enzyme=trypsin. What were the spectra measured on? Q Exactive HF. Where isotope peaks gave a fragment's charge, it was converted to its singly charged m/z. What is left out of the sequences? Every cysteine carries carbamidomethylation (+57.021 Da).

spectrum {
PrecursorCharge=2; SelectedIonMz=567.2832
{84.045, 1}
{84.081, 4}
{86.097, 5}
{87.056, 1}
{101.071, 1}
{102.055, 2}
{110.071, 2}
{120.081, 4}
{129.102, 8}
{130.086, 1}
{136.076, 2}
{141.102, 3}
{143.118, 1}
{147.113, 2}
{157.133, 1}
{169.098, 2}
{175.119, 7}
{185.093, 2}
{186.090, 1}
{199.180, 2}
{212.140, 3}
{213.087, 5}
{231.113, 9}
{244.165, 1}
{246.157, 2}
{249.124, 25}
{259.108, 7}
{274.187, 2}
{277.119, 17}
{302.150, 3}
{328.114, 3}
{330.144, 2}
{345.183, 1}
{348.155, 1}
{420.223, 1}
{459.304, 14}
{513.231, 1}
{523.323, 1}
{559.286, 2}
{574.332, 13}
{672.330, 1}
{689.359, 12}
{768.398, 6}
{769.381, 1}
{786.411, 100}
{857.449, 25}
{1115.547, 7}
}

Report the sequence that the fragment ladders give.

At charge 2+, a precursor m/z of 567.2832 gives a neutral mass of 1132.552 Da.

y series, read from the C-terminus, beginning at water plus a proton (19.018):
y1 175.119: +156.101 = R
y2 274.187: +99.068 = V
y4 459.304: +185.117 = possibly G + K (order not shown)
y5 574.332: +115.028 = D
y6 689.359: +115.027 = D
y7 786.411: +97.052 = P
y8 857.449: +71.038 = A
The whole peptide (MH+) lies 276.11 above the last y ion, matching possibly E + F (order not shown)

b series (read from the N-terminus; start 1.007, a proton):
b2 277.119: +276.112 = possibly E + F (order not shown)
b3 348.155: +71.036 = A

Result: (276.112 Da)APDD(185.117 Da)VR, incomplete where a mass is shown.

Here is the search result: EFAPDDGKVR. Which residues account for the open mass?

276.112 Da is EF, whose residues add up to 276.111.
185.117 Da is GK, whose residues add up to 185.116.
Calculated mass 1132.551 Da; observed 1132.552 Da.

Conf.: confident, 99%
Peak annotations:
84.045  immonium E-H2O
84.081  immonium K-NH3
102.055  a1+
120.081  immonium F
141.102  internal-AP-CO
169.098  internal-AP
175.119  y1+
185.093  internal-PD-CO
213.087  internal-PD
249.124  a2+
259.108  b2-H2O+
274.187  y2+
277.119  b2+
328.114  internal-PDD
330.144  b3-H2O+
345.183  y6++
348.155  b3+
420.223  y8-H2O++
459.304  y4+
513.231  internal-PDDGK
574.332  y5+
672.330  y6-NH3+
689.359  y6+
768.398  y7-H2O+
769.381  y7-NH3+
786.411  y7+
857.449  y8+